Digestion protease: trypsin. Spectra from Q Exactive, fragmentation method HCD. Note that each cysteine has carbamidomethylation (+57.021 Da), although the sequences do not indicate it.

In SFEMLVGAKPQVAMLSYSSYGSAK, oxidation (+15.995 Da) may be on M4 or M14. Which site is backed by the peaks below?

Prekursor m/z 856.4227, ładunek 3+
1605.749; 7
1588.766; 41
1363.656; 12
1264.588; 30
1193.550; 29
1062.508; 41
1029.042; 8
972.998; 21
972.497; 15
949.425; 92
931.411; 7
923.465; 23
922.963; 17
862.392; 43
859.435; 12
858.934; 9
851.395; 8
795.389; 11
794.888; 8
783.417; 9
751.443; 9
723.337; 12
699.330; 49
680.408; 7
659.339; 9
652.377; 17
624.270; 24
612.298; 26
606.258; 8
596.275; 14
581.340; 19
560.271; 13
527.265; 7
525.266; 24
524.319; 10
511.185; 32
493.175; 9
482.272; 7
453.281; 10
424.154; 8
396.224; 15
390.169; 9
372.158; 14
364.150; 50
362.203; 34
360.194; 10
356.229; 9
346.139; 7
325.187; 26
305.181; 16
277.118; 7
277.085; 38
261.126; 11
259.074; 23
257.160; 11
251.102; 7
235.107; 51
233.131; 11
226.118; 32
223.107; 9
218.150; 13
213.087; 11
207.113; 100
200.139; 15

With the modification on M4 there is a fit to b4 at 511.185, y12 at 1264.588 and y15 at 1588.766; with it on M14 there is not. Modification site M4, peptide SFEM[Oxidation]LVGAKPQVAMLSYSSYGSAK.

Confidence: 0.99
Interpreted peaks: 218.150: y2 | 305.181: y3 | 362.203: y4 | 525.266: y5 | 612.298: y6 | 699.330: y7 | 862.392: y8 | 949.425: y9 | 1062.508: y10 | 1193.550: y11 | 1264.588: y12 | 1363.656: y13 | 1588.766: y15 | 794.888: y15²⁺ | 858.934: y16²⁺ | 922.963: y18²⁺ | 972.497: y19²⁺ | 1029.042: y20²⁺ | 235.107: b2 | 364.150: b3 | 511.185: b4 | 624.270: b5 | 723.337: b6 | 851.395: b8 | 200.139: y2-H2O | 931.411: y9-H2O | 346.139: b3-H2O | 493.175: b4-H2O | 560.271: b5-CH4SO | 606.258: b5-H2O | 659.339: b6-CH4SO | 207.113: a2 | 596.275: a5 | 223.107: int SY-CO | 226.118: int PQ | 233.131: int M[Oxidation]L-CO | 251.102: int SY | 257.160: int GAK | 259.074: int EM[Oxidation]-H2O | 261.126: int M[Oxidation]L | 277.085: int EM[Oxidation] | 277.118: int FE | 325.187: int PQV | 356.229: int VGAK | 360.194: int M[Oxidation]LV | 372.158: int EM[Oxidation]L-H2O | 390.169: int EM[Oxidation]L | 396.224: int PQVA | 424.154: int FEM[Oxidation] | 453.281: int KPQV | 527.265: int PQVAM | 795.389: y15²⁺ M+1 | 859.435: y16²⁺ M+1 | 923.465: y18²⁺ M+1 | 972.998: y19²⁺ M+1